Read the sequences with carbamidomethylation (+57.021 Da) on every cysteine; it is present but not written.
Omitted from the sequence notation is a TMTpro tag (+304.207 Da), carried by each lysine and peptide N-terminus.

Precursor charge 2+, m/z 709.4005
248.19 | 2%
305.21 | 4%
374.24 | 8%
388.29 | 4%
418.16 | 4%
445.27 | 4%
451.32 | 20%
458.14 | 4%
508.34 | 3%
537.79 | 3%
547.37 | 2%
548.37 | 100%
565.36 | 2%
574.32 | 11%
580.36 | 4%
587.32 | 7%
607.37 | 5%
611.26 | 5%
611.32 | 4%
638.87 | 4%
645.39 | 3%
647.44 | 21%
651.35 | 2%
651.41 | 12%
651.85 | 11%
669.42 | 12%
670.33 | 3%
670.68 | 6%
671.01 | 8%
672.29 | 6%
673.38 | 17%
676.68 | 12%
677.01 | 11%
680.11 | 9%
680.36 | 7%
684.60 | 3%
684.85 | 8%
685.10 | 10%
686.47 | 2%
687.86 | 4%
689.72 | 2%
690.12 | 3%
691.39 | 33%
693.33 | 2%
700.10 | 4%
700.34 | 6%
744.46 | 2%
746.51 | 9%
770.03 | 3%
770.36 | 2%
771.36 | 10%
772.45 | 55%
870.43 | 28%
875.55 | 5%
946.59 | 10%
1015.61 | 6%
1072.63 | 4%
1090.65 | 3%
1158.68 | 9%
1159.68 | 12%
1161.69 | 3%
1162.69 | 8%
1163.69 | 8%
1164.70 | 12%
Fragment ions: 451.32 [y1] | 548.37 [y2] | 647.44 [y3] | 746.51 [y4] | 875.55 [y5] | 946.59 [y6] | 672.29 [b3] | 771.36 [b4] | 870.43 [b5] | 445.27 [b2-H3PO4] | 574.32 [b3-H3PO4] | 673.38 [b4-H3PO4] | 772.45 [b5-H3PO4] | 305.21 [intact tag]
Peptide call: S[Phospho]AEVVPK
Probability correct: 0.99
Chemical formula: C48[13C]14H107N10[15N]4O20P
Monoisotopic mass: 1416.7875 Da
Mass error: -0.7 ppm
Cleavages seen: 6 of 6
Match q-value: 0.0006
Protein match: Histone-lysine N-methyltransferase NSD3 (Nsd3, Q6P2L6)
Residues: 590-596
Precursor neutral mass: 1416.786 Da

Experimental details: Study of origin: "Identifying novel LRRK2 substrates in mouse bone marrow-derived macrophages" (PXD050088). The origin of the sample is Mus musculus. Recorded for this sample: material: bone marrow-derived macrophages. Digestion enzyme: trypsin. The spectra come from Orbitrap Eclipse, and fragmentation was by CID.